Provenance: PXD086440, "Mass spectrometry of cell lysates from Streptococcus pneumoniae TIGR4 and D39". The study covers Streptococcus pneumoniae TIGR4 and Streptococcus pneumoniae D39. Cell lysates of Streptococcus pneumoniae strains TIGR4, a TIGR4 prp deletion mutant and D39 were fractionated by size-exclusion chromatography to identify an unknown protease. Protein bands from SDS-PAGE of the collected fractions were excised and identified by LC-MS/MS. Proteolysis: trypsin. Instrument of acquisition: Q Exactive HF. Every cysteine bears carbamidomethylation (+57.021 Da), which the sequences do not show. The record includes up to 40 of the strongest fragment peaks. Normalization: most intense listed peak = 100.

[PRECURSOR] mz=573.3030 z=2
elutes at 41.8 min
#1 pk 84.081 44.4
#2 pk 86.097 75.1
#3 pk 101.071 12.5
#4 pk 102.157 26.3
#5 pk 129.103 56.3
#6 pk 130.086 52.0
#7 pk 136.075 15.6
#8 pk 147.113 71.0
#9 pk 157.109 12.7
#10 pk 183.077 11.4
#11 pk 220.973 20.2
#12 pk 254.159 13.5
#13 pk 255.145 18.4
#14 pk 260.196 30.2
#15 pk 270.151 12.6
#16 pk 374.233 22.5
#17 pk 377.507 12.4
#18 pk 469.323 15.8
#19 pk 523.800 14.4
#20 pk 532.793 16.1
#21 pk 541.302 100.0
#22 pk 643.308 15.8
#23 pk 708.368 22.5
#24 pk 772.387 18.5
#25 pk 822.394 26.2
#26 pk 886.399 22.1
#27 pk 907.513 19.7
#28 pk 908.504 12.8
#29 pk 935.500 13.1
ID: RPEM[+15.9949]LENLK
Reliability: almost certain, 99%
Runners-up: none
Mods: oxidation on M4
Calculated mass: 1144.5910 Da
Precursor mass error: +0.4 ppm
Matched intensity: 63%
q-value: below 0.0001
Organism: Streptococcus pneumoniae
Measured neutral mass: 1144.591 Da
Peak assignments:
* 147.113 = y1
* 260.196 = y2
* 374.233 = y3
* 254.159 = b2
* 643.308 = b5
* 886.399 = b7
* 129.103 = y1-H2O
* 130.086 = y1-NH3
* 541.302 = prec-CH4SO 2+
* 84.081 = imm(K-NH3)
* 86.097 = imm(L/I)